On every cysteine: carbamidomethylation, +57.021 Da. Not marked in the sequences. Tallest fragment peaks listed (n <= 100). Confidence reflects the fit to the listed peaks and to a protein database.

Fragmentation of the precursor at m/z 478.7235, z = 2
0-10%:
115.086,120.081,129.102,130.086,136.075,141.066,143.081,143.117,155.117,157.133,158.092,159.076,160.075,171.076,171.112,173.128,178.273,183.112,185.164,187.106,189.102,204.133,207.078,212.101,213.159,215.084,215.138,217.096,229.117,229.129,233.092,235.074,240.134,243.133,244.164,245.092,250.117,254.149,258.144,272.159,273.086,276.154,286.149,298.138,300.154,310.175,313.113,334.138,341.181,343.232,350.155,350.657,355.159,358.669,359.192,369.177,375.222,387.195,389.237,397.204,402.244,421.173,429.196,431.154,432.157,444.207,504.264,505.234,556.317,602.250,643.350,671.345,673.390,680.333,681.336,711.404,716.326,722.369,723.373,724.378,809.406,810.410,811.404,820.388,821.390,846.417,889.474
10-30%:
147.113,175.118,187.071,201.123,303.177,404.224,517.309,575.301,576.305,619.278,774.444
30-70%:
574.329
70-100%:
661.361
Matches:
  M[Oxidation]SFADIEK (fairly high)
Modifications: oxidation on M1; Chemical formula: C41H65N9O15S; Bonds covered: 7 of 7; Observed mass: 955.432 Da
Labelled peaks:
120.081 → imm(F)
129.102 → y1-H2O
130.086 → y1-NH3
147.113 → y1
171.076 → b2-CH4SO
207.078 → a2
235.074 → b2
258.144 → y2-H2O
276.154 → y2
389.237 → y3
504.264 → y4
575.301 → y5
722.369 → y6
809.406 → y7

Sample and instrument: Digested with trypsin. Analysis was carried out on Orbitrap Fusion Lumos.